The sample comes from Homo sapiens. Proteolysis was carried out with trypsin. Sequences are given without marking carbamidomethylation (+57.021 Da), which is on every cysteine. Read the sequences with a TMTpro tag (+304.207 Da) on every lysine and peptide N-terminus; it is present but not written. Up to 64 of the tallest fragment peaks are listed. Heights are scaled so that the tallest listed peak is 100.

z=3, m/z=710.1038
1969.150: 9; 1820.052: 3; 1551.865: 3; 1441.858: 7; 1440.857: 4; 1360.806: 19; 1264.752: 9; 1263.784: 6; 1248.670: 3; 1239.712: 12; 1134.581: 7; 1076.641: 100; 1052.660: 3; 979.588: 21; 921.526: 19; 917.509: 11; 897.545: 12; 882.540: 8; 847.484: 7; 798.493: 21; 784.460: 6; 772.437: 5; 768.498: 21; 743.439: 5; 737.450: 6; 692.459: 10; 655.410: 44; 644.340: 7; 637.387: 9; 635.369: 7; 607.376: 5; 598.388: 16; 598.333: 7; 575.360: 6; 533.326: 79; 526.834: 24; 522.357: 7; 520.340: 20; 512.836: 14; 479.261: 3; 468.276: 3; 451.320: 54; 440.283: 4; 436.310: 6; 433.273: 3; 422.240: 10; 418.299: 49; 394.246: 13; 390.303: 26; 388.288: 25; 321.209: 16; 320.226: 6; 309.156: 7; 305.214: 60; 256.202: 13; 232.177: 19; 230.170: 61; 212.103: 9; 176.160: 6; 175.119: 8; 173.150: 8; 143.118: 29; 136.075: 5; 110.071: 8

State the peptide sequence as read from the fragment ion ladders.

From precursor m/z 710.1038 and charge 3+, the neutral mass comes to 2127.290 Da.

For the y series, read from the C-terminus and start from water plus a proton (19.018):
y1 451.320: +432.302 = K(+304.21)
y2 598.388: +147.068 = F
y3 655.410: +57.022 = G
y4 768.498: +113.088 = L/I
y5 882.540: +114.042 = N
y6 979.588: +97.048 = P
y7 1076.641: +97.053 = P
From the last y ion up to MH+: 1051.66 = unidentified residues

Starting from a proton (1.007), the b series reads from the N-terminus:
b1 418.299: +417.292 = L/I with the terminal +304.21
b2 533.326: +115.027 = a mass that would fit D
b4 1052.660: +519.334 = maybe K(+304.21) + S; order not shown
b? 1360.806: +308.146 = unidentified residues

Partial sequence: L{115.027}{519.334}PPNLGFK. I and L are not distinguished.

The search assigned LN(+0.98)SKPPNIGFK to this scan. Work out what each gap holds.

115.027 = N(+0.98) (calculated 115.027)
519.334 = SK(+304.21) (calculated 519.334)
The whole peptide comes to 2127.287 Da, against 2127.290 measured.

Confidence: 0.99
Assignments: y7 1076.641 | b2 533.326 | intact tag 305.214 | y1 451.320 | b1 418.299 | y3 655.410 | a1 390.303 | b4 2+ 526.834 | y4 768.498 | y9 2+ 798.493 | y6 979.588 | int SK 520.340 | b7 1360.806 | y2 598.388 | int PPNI 422.240 | int PN 212.103 | y5 882.540 | int N(+0.98)SK 635.369 | int PPN 309.156 | b5 2+ 575.360 | b8 2+ 737.450 | b4 1052.660 | int PPNIG 479.261